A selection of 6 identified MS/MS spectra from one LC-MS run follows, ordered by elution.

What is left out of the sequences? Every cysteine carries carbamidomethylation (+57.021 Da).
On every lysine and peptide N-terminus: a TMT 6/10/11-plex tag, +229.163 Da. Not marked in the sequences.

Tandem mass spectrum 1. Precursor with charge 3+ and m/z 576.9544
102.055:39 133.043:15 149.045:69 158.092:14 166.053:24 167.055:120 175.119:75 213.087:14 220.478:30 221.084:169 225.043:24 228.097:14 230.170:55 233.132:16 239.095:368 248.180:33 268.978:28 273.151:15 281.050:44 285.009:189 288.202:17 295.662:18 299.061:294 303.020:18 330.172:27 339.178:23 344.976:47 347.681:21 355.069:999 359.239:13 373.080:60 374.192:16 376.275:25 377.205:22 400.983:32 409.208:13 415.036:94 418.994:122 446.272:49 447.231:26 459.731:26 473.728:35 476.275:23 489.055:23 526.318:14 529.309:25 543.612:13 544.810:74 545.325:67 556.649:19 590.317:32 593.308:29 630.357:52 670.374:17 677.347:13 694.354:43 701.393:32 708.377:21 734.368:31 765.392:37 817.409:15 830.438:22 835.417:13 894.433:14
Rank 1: M(ox)VNSGTEATM(ox)SALR (0.90)
Assignments: E immonium (102.06); y1-NH3 (158.09); y1 (175.12); cleaved tag (230.17); y2 (288.20); y6^2 (347.68); y3 (359.24); y7-H2O^2 (374.19); b1 (377.21); y4 (446.27); b2 (476.28); b3-CH4SO (526.32); y5-CH4SO (529.31); b3 (590.32); y5 (593.31); y6-CH4SO (630.36); b5-CH4SO (670.37); b4 (677.35); y6 (694.35); y7-CH4SO (701.39); b5 (734.37); y7 (765.39); b6-H2O (817.41); y8-CH4SO (830.44); b6 (835.42); y8 (894.43)

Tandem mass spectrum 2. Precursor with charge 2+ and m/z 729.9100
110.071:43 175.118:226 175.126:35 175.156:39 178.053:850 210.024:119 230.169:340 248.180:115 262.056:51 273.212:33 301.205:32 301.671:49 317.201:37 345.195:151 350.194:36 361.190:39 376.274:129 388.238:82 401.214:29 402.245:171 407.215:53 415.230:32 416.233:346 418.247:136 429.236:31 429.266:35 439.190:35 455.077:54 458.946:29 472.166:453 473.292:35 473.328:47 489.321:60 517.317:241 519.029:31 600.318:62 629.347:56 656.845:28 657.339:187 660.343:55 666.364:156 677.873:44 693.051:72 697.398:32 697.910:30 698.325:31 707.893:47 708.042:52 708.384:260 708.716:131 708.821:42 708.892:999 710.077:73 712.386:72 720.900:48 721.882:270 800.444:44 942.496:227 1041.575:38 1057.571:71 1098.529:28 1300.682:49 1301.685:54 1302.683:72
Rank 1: STVPVGTADQVR (0.90)
Assignments: y1 (175.12); cleaved tag (230.17); b1 (317.20); y3 (402.25); b2 (418.25); a3 (489.32); b3 (517.32); precursor-H2O^2 (720.90); y9 (942.50); y10 (1041.58); b9 (1057.57)

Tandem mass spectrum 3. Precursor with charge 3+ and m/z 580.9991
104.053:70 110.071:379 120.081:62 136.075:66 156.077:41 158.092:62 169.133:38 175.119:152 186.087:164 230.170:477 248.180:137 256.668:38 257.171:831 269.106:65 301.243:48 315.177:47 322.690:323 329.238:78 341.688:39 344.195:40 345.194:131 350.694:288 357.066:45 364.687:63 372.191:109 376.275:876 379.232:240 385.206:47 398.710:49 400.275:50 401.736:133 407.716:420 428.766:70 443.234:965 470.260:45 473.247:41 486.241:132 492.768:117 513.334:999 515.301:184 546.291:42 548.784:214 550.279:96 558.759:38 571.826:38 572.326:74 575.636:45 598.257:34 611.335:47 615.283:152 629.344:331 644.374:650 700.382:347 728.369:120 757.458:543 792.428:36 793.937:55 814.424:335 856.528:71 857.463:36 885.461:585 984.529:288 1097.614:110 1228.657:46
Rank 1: VADGGANAVLMHK (0.99)
Assignments: M immonium (104.05); H immonium (110.07); int(AN-CO) (158.09); int(AN) (186.09); cleaved tag (230.17); y2^2 (257.17); int(MH) (269.11); a1 (301.24); y3^2 (322.69); b1 (329.24); y1 (376.28); y4^2 (379.23); b2 (400.28); y5^2 (428.77); y2 (513.33); b3 (515.30); b4 (572.33); b5-H2O (611.34); b5 (629.34); y3 (644.37); b6 (700.38); y4 (757.46); b7 (814.42); y5 (856.53); a8 (857.46); b8 (885.46); b9 (984.53); b10 (1097.61); b11 (1228.66)

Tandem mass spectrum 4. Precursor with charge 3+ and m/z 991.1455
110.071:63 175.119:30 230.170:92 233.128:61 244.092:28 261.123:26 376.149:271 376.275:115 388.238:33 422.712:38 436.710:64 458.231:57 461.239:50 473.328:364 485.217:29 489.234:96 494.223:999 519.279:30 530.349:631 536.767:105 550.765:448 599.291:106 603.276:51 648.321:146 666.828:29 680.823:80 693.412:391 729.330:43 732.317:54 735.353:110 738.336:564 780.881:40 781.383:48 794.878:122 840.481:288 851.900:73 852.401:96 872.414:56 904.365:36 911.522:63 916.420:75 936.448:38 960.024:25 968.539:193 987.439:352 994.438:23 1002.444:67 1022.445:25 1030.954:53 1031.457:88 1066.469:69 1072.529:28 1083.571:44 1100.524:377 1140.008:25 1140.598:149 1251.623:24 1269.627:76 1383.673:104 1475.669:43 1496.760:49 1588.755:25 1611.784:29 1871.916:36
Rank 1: SAMESHDLPYDINEGDGAFYGPK (0.99)
Assignments: H immonium (110.07); cleaved tag (230.17); int(PY-CO) (233.13); int(NE) (244.09); int(PY) (261.12); int(PYD) (376.15); y1 (376.28); b2 (388.24); b6^2 (436.71); y2 (473.33); b7-H2O^2 (485.22); int(DLPY) (489.23); b7^2 (494.22); b3 (519.28); y3 (530.35); b8^2 (550.77); b9^2 (599.29); int(PYDIN) (603.28); b4 (648.32); b10^2 (680.82); y4 (693.41); b11-H2O^2 (729.33); int(PYDINE) (732.32); b5 (735.35); b11^2 (738.34); b12^2 (794.88); y5 (840.48); b13^2 (851.90); b13^2 13C (852.40); b6 (872.41); y6 (911.52); b14^2 (916.42); y15^2 (936.45); y7 (968.54); b7 (987.44); b16^2 (1002.44); b17-NH3^2 (1022.45); b17^2 (1030.95); b17^2 13C (1031.46); b18^2 (1066.47); a8 (1072.53); y8 (1083.57); b8 (1100.52); b19^2 (1140.01); y10-H2O (1251.62); y10 (1269.63); y11 (1383.67); b11 (1475.67); y12 (1496.76); b12 (1588.76); y13 (1611.78)

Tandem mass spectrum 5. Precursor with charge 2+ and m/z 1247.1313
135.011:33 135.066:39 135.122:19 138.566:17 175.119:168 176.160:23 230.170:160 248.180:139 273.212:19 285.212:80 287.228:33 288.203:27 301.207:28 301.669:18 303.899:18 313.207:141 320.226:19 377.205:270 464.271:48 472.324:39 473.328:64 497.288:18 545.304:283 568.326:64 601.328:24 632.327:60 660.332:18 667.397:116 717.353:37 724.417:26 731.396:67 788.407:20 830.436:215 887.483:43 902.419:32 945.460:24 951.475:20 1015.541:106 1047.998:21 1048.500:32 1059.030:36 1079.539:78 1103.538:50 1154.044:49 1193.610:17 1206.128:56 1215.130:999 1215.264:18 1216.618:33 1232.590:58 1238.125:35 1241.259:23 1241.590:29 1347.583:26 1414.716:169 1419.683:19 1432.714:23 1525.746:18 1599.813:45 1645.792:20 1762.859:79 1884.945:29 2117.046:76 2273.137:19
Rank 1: M(ox)PSAVGYQPTLGTDLGDLQER (0.99)
Assignments: y1 (175.12); cleaved tag (230.17); b1 (377.21); b3-CH4SO (497.29); y4 (545.30); b4-CH4SO (568.33); b4 (632.33); y5 (660.33); b5-CH4SO (667.40); y6 (717.35); b6-CH4SO (724.42); b5 (731.40); y7 (830.44); b7-CH4SO (887.48); y8 (945.46); b7 (951.48); b8-CH4SO (1015.54); y20^2 (1059.03); b8 (1079.54); y10 (1103.54); precursor-CH4SO^2 (1215.13); y11 (1216.62); precursor-H2O^2 (1238.13); y13 (1414.72); y14-NH3 (1525.75); b14-CH4SO (1599.81); b14-H2O (1645.79); y16 (1762.86); b17-CH4SO (1884.95); y20 (2117.05)

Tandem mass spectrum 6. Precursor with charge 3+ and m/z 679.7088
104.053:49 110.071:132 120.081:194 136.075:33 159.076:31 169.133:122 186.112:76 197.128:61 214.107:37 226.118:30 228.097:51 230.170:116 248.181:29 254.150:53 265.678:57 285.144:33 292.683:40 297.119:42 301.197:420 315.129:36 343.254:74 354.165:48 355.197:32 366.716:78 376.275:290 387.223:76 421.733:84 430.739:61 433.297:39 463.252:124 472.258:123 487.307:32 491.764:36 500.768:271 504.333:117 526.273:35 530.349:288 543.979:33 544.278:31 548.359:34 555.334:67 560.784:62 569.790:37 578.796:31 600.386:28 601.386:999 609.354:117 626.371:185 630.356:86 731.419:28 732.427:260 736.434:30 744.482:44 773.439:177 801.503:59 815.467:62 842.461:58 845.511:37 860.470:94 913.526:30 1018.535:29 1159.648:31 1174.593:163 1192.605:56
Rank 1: LPDAFSTGSSIMPQK (0.99)
Assignments: M immonium (104.05); F immonium (120.08); int(TG) (159.08); int(PQ) (226.12); cleaved tag (230.17); y3-NH3^2 (292.68); y3^2 (301.20); b1 (343.25); y4^2 (366.72); y1 (376.28); y2-NH3 (487.31); y2 (504.33); b3 (555.33); y3 (601.39); b4 (626.37); y4 (732.43); b5 (773.44); b6-H2O (842.46); y5 (845.51); b6 (860.47); b8 (1018.54); b10-H2O (1174.59); b10 (1192.61)

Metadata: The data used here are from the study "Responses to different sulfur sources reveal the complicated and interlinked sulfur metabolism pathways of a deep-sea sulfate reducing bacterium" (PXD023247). The sample was taken from Oceanidesulfovibrio marinus. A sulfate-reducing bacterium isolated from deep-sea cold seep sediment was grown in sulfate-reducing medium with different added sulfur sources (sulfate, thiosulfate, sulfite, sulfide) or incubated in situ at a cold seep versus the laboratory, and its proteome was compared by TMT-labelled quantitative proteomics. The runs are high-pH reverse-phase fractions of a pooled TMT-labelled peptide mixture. Protein cleavage by trypsin. Setup: Q Exactive Plus, HCD.